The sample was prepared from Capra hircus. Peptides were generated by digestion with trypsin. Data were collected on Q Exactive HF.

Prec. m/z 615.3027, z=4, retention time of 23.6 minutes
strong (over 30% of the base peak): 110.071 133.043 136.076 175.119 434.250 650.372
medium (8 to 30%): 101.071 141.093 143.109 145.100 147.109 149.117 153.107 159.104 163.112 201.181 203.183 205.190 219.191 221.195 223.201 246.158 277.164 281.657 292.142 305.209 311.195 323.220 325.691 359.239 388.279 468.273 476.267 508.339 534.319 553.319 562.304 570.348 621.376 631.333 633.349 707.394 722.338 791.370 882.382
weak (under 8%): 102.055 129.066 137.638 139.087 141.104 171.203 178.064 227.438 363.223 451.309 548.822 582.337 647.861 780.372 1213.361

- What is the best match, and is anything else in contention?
  [+304.2054]-EQC[+57.0215]C[+57.0215]YNC[+57.0215]GK[+304.2054]PGHLAR
Assignment confidence: 0.99

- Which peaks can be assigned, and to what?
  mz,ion
101.07,immonium Q
102.06,immonium E
110.07,immonium H
133.04,immonium C(cam)
136.08,immonium Y
175.12,y1
246.16,y2
277.16,y5++
292.14,internal PGH
325.69,y6++
359.24,y3
434.25,b1
534.32,a2
553.32,y5
562.30,b2
570.35,y8++
633.35,y6-NH3
650.37,y6
707.39,y10++
722.34,b3
882.38,b4